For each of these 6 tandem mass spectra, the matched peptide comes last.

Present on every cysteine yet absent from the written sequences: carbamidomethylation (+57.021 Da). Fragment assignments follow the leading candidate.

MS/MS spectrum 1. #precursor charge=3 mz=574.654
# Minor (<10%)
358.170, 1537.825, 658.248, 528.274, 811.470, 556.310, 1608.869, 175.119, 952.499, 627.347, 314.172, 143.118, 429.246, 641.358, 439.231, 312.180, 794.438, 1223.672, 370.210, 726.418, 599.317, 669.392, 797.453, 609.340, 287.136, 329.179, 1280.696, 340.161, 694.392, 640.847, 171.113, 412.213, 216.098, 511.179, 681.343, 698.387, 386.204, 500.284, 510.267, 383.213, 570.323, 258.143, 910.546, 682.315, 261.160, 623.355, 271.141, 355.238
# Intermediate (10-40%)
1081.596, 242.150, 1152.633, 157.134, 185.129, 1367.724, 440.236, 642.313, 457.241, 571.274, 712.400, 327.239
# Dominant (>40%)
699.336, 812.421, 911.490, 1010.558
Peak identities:
ion	m/z
y1 +R	175.12
y2 +H	312.18
y3 +A	383.21
y4 +G	440.24
y5 +M	571.27
y6 +A	642.31
y7 +G	699.34
y8 +L	812.42
y9 +V	911.49
y10 +V	1010.56
y11 +A	1081.60
y12 +A	1152.63
y13 +A	1223.67
y14 +G	1280.70
y14^2	640.85
y15 +S	1367.72
y17 +GL	1537.83
y18 +A	1608.87
b2 +LA	185.13
b3 +G	242.15
b4 +L	355.24
b7 +SGA	570.32
b8 +A	641.36
b9 +A	712.40
b10 +V	811.47
b11 +V	910.55
y7-17	682.32
b8-18	623.36
b9-18	694.39
a2	157.13
a4	327.24
internal GL-28	143.12
internal GL	171.11
internal SGA	216.10
internal GLS	258.14
internal GAAA	271.14
internal SGAA	287.14
Hits:
1) LAGLSGAAAVVLGAMGAHR: 0.99

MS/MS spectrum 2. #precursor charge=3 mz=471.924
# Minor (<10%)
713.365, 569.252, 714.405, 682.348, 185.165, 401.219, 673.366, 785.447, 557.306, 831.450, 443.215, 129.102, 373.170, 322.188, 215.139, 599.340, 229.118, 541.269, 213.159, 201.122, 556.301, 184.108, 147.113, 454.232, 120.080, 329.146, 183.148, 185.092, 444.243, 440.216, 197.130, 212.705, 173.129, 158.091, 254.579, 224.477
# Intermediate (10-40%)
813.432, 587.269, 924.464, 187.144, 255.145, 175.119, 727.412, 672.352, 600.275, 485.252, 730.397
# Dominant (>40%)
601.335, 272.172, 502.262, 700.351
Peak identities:
ion	m/z
y1 +R	175.12
y2 +P	272.17
y3 +E	401.22
y4 +T	502.26
y5 +V	601.34
y6 +I	714.41
b3 +KED	373.17
b5 +VD	587.27
b6 +L	700.35
b7 +I	813.43
y1-17	158.09
y2-17	255.15
b4-18	454.23
b5-18	569.25
b6-18	682.35
a6	672.35
internal VT-28	173.13
internal IV-28	185.17
internal VT	201.12
internal IV	213.16
internal DL	229.12
internal DVDL	443.22
Hits:
1) KEDVDLIVTEPR: 0.99

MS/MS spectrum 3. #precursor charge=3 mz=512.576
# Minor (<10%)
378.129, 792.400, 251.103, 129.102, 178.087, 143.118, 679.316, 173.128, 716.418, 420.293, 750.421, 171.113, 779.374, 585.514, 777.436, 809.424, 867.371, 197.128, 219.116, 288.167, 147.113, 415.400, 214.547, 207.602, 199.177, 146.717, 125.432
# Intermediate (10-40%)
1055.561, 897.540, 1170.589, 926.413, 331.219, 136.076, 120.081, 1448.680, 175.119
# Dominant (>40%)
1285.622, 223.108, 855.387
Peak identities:
ion	m/z
y1 +R	175.12
y2 +R	331.22
y6	809.42
y8 +FV	1055.56
y9 +D	1170.59
y10 +D	1285.62
y11 +Y	1448.68
b2 +SY	251.10
y5-17	679.32
y6-17	792.40
a2	223.11
internal DDF	378.13
immonium F	120.08
immonium Y	136.08
Hits:
1) SYDDFVLSYDRR: 0.99

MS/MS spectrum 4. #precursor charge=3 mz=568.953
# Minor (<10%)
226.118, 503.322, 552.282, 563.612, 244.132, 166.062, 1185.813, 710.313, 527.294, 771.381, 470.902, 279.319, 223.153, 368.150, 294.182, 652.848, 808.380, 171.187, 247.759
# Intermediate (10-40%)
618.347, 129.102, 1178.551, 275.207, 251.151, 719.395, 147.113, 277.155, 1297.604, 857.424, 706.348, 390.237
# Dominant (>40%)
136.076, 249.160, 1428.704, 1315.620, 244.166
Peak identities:
ion	m/z
y1 +K	147.11
y2 +K	275.21
y4 +LD	503.32
y5 +D	618.35
y6 +T	719.40
y10	1178.55
y12 +IH	1428.70
y13^2 +I	771.38
b2 +YI	277.16
b3 +I	390.24
b4 +H	527.29
b7 +SEN	857.42
b11	1315.62
y1-18	129.10
y12-17^2	706.35
b11-18	1297.60
a2	249.16
internal IH	251.15
immonium Y	136.08
Hits:
1) YIIHSENETDLDKK: 0.99

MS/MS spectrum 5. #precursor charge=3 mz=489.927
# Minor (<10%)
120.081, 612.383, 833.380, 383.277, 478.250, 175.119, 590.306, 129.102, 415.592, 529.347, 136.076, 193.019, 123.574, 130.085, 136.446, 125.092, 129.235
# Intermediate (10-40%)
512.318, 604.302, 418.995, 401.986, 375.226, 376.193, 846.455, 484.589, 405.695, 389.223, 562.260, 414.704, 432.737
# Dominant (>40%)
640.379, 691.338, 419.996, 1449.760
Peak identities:
ion	m/z
y1 +R	175.12
y3 +SN	376.19
y5 +LD	604.30
y6 +S	691.34
y7^2 +H	414.70
b3 +RII	383.28
b4 +E	512.32
b5 +Q	640.38
b6^2 +H	389.22
b7^2 +S	432.74
b10^2 +LDS	590.31
y7-18^2	405.70
b7-18	846.46
a5	612.38
Hits:
1) RIIEQHSLDSNR: 0.99

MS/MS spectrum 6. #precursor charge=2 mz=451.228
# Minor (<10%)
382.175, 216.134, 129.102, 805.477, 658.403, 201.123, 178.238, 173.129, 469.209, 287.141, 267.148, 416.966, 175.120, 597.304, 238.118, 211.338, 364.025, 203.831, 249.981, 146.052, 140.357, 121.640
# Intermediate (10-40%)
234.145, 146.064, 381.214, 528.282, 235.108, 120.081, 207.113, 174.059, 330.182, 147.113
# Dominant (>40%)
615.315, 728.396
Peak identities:
ion	m/z
y1 +K	147.11
y2 +S	234.15
y3 +F	381.21
y4 +F	528.28
y5 +S	615.32
y6 +I	728.40
b1 +(+42.01)-M	174.06
b2 +I	287.14
y1-18	129.10
y2-18	216.13
y5-18	597.30
a1	146.06
internal IS-28	173.13
internal IS	201.12
internal SF-28	207.11
internal SF	235.11
internal SFF	382.18
internal SFFS	469.21
immonium F	120.08
Hits:
1) (+42.01)-MISFFSK: 0.99

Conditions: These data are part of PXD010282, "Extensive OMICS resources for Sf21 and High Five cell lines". Species in the dataset: Spodoptera frugiperda and Trichoplusia ni. Protein digestion was performed with trypsin. Charge deconvolution was applied to those fragments whose charge was readable.